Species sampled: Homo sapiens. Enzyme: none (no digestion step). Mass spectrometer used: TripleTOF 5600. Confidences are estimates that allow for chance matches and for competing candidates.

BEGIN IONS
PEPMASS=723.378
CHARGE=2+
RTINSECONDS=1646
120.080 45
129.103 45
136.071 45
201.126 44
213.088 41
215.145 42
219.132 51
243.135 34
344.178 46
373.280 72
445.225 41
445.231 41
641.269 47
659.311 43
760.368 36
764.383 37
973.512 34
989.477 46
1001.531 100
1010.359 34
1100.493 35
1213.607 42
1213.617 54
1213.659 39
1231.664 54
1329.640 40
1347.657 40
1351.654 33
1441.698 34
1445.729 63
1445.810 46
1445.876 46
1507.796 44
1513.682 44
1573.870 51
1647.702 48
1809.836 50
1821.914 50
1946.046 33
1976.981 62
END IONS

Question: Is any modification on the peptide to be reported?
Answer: No modifications to list.

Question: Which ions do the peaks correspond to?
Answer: {"445.231": "y4", "659.311": "y6 +DV", "989.477": "y9 +SSR", "1231.664": "y11 +EI", "215.145": "b2 +TL", "344.178": "b3 +E", "1001.531": "b9", "1213.607": "b11 +PD"}

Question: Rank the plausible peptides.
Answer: TLEISSRDVPDLT - secure, 99%

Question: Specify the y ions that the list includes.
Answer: y4, y6, y9 and y11.